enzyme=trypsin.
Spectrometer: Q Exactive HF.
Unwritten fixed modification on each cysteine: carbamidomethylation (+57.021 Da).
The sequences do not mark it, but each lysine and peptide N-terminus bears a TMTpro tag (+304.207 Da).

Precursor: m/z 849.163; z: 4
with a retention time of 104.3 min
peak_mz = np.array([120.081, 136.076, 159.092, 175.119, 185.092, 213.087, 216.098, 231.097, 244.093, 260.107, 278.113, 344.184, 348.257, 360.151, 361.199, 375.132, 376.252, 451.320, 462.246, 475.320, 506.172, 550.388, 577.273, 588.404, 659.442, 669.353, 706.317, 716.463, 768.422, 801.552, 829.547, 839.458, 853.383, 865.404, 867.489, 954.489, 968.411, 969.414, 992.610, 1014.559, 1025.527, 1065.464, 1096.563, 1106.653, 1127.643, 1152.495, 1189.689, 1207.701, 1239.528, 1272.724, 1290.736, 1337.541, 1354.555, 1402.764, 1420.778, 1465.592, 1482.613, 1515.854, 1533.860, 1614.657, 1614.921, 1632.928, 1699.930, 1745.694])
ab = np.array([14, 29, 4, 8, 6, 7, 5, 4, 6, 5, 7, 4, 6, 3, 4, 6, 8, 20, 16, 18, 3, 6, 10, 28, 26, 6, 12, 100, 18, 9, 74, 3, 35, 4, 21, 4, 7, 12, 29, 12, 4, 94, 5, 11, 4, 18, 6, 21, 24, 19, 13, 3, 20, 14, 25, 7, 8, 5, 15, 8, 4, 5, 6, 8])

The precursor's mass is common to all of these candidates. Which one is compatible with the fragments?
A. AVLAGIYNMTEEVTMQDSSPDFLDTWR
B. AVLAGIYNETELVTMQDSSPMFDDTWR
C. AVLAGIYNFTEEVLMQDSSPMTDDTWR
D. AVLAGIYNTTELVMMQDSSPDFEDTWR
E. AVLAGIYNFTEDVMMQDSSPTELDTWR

Option D. Ion matches (b and y): 12 for A, 12 for B, 12 for C, 21 for D and 12 for E.

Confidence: 99%
Peaks accounted for: b5 at 716.463, y8 at 1065.464, b6 at 829.547, y6 at 853.383, b7 at 992.610, imm Y at 136.076, b3 at 588.404, b4 at 659.442, y10 at 1239.528, b9 at 1207.701, y11 at 1354.555, b2 at 475.320, y9 at 1152.495, y3 at 462.246, b12-NH3 at 1533.860, imm F at 120.081, b10-H2O at 1290.736, y5 at 706.317, b8 at 1106.653, y4 at 577.273, a6 at 801.552, y12 at 1482.613, b1 at 376.252, y1 at 175.119, y7 at 968.411, y12-NH3 at 1465.592, internal PD at 213.087, internal YN at 278.113, b9-H2O at 1189.689, internal QD at 244.093, internal SP at 185.092, a1 at 348.257, internal MQD at 375.132, internal NT at 216.098, internal MQ at 260.107, b13-NH3 at 1632.928, y2 at 361.199, internal TE at 231.097, internal TEL at 344.184, imm W at 159.092, internal MMQD at 506.172